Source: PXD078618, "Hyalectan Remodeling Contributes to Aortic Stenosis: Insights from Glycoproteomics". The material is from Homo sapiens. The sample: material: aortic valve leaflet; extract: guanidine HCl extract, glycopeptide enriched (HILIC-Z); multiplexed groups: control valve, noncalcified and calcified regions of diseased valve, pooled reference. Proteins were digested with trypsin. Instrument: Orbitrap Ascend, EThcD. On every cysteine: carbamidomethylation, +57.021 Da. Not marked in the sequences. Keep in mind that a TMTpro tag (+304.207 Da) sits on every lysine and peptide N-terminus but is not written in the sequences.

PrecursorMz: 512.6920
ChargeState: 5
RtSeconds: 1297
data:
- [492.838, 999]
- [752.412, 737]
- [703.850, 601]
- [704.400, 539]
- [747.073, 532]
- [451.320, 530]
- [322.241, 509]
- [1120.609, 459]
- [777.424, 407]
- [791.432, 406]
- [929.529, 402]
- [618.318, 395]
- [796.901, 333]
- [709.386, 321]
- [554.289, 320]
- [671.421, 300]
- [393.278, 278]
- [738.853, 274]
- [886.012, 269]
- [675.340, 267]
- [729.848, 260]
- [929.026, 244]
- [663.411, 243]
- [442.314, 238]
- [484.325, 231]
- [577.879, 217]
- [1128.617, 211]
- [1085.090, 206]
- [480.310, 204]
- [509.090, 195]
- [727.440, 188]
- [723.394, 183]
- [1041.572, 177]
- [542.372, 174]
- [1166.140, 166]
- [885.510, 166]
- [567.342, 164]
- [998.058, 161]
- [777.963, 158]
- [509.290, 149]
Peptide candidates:
* ASSHSSQTQGGGSVTKK	99%
Mods: only the fixed ones
Mass error: +0.1 ppm
Share of listed intensity explained: 72%
Bond coverage: 14 of 16
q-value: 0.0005
Protein: Prelamin-A/C (LMNA, P02545)
Residues: 402-418
Organism: Homo sapiens
Measured neutral mass: 2558.424 Da
Residues whose order the peaks leave open: S6-Q7
Fragment assignments:
y1 451.320
y2^2 442.314
y3^2 492.838
y4^2 542.372
y8^2 671.421
z5^2 577.879
z8^2 663.411
z9^2 727.440
z10^2 777.963
z12^2 885.510
z13^2 929.026
z16^3 723.394
b13^2 738.853
c1 393.278
c2 480.310
c3 567.342
c4 704.400
c5 791.432
c8^2 554.289
c9^2 618.318
c11^2 675.340
c12^2 703.850
c14^2 796.901
c16^3 709.386
y3-NH3^2 484.325
b13-H2O^2 729.848
precursor-H2O^5 509.090
precursor-NH3^5 509.290
z12^2 13C 886.012
z13^2 13C 929.529